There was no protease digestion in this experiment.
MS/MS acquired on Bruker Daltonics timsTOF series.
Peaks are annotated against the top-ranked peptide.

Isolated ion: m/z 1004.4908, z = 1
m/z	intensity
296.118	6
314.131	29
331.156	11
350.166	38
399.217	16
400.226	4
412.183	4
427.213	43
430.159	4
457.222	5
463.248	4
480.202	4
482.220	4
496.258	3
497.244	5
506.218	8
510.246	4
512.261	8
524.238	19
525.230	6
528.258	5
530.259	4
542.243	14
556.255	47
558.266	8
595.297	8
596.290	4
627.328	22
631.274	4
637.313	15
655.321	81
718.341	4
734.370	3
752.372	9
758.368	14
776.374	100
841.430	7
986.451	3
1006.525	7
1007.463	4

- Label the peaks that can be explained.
  y3 +PAY (350.166), y4 +L (463.248), y7 +PTD (776.374), b4 (427.213), b5 +D (542.243), b6 +L (655.321), b7 +P (752.372), y7-H2O (758.368), b6-H2O (637.313), a4 (399.217), a6 (627.328), int(PTD-H2O) (296.118), int(PTD) (314.131), int(PTDLPA) (595.297), a4 iso1 (400.226), int(PTDLPA) iso1 (596.290)

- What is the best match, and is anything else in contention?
  * EVPTDLPAY | 99%

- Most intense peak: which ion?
  Peak at m/z 776.374, assigned y7: the last 7 residues (PTDLPAY), charge 1+.

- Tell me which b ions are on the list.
  b4, b5, b6 and b7.